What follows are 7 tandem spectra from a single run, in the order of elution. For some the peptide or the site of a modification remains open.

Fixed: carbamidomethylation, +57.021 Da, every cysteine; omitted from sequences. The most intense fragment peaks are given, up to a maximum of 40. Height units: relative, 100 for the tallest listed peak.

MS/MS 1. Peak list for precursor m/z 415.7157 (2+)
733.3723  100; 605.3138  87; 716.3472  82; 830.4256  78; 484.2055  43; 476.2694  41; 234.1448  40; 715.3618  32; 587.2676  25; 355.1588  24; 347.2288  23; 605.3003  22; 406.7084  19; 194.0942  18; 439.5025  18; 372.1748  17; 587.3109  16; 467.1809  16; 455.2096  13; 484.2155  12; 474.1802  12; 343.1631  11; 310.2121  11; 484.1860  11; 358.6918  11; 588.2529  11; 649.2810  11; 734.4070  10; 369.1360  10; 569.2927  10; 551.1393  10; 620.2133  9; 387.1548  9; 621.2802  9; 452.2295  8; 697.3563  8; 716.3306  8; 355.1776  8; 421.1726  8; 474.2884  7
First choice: no confident match

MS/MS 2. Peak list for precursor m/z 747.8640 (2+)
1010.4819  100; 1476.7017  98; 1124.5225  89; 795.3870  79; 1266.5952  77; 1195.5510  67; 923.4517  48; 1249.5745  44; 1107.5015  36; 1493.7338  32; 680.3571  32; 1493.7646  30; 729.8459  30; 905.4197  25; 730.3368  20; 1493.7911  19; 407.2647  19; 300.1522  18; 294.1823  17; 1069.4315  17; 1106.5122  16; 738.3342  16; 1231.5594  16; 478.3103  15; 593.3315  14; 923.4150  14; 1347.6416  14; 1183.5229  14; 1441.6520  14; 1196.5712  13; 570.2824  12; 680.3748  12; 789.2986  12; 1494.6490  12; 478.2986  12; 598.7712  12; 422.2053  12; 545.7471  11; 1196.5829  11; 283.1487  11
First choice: unidentified
Seems to contain ions of: QVAANSQDSDALFK [z=2] - y2 294.1823, y3 407.2647, y4 478.2986, y5 593.3315, y6 680.3571, y7 795.3870, y8 923.4517, y9 1010.4819, y10 1124.5225, y11 1195.5510, y12 1266.5952

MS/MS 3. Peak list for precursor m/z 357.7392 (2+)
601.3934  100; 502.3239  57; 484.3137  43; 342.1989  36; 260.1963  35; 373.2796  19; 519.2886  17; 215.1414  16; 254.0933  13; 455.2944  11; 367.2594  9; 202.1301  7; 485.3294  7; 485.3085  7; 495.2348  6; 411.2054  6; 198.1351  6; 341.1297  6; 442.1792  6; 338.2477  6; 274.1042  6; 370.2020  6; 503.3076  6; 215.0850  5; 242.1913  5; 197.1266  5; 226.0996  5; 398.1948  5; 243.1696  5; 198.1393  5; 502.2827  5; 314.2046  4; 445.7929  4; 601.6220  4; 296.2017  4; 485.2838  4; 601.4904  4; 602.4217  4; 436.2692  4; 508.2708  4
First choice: unidentified

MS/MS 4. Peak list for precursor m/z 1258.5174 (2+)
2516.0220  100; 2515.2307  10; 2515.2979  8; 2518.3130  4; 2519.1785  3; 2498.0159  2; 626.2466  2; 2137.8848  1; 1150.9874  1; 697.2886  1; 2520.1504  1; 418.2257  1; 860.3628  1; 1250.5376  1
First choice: no peptide assigned

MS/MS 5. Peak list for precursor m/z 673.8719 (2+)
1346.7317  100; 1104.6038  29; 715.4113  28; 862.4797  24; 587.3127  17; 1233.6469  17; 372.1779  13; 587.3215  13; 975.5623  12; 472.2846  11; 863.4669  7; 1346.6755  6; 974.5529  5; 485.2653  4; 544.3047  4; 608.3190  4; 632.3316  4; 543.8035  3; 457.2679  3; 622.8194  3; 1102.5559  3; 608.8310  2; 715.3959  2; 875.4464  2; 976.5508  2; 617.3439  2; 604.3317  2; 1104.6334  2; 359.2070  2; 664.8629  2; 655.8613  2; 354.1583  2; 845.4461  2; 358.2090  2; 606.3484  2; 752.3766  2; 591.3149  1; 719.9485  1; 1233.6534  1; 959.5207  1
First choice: unassigned

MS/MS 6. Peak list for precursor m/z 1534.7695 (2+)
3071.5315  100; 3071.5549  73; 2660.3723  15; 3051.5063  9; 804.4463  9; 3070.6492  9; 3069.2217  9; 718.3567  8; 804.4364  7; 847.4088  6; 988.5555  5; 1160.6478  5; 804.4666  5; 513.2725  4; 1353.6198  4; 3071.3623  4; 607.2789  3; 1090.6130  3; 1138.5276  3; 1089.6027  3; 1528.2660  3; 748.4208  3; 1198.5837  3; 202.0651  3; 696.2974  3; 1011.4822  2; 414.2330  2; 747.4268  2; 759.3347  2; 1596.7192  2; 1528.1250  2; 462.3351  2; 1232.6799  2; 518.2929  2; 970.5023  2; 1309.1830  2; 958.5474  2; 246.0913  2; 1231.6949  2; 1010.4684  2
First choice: no reliable match
Seems to contain ions of: MNYPVIEYQTNGANVAAAATAIGGDLLTTK [z=2] - b2 246.0913, b6 718.3567, y7 747.4268, y8 804.4463, b8 1010.4684, b9 1138.5276, y12 1160.6478, y13 1231.6949, b11 1353.6198

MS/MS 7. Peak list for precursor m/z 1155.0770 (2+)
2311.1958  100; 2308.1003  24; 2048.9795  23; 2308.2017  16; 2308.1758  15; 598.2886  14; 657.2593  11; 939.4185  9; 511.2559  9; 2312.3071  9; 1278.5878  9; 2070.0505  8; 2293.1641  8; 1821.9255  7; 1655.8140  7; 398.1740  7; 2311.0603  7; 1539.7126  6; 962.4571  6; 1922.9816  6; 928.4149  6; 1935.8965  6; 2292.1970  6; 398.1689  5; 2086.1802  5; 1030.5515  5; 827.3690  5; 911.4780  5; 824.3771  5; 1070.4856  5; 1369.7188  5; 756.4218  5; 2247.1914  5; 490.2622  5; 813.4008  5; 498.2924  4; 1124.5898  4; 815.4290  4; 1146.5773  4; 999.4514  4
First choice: unknown
Seems to contain ions of: YYAISPEDPEIQSTINNLLQ [z=2] - b3 398.1689, b4 511.2559, b5 598.2886, b7 824.3771, y9 1030.5515, b11 1278.5878, b17 1935.8965, b18 2048.9795

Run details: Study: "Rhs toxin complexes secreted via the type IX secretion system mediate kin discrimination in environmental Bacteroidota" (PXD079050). The origin of the sample is Chryseobacterium nematophagum. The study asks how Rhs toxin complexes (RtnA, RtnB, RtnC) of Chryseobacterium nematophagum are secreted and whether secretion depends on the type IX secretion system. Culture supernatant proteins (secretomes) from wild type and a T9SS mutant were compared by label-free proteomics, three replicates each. The protease here was trypsin. The peptides were measured on timsTOF HT.